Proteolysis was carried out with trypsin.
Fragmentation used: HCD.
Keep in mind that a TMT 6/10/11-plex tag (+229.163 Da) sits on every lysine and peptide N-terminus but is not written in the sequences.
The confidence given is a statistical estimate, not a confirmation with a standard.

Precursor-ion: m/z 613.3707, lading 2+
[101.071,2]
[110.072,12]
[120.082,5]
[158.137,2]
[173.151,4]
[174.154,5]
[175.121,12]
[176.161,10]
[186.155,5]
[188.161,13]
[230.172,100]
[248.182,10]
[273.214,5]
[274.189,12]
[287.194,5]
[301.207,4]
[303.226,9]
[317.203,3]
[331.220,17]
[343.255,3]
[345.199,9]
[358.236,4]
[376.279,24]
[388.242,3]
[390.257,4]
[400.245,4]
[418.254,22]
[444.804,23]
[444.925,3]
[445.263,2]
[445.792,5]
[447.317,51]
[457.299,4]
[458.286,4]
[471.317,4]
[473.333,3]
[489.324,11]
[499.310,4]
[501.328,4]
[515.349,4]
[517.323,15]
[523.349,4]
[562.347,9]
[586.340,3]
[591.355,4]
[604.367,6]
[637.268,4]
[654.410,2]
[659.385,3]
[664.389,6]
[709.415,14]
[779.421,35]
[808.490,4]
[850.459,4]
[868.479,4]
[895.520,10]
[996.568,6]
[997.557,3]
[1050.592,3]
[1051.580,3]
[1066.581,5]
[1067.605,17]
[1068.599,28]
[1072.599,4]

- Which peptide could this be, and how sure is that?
  1) TSVFDAK	0.99

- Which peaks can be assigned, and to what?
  {"F immonium": 120.08, "tag ion": 230.17, "a1": 303.23, "b1": 331.22, "y1": 376.28, "a2": 390.26, "b2-H2O": 400.25, "b2": 418.25, "y2": 447.32, "a3": 489.32, "b3-H2O": 499.31, "b3": 517.32, "y3": 562.35, "p-H2O++": 604.37, "b4": 664.39, "y4": 709.42, "b5": 779.42, "y5": 808.49, "b6": 850.46, "y6": 895.52}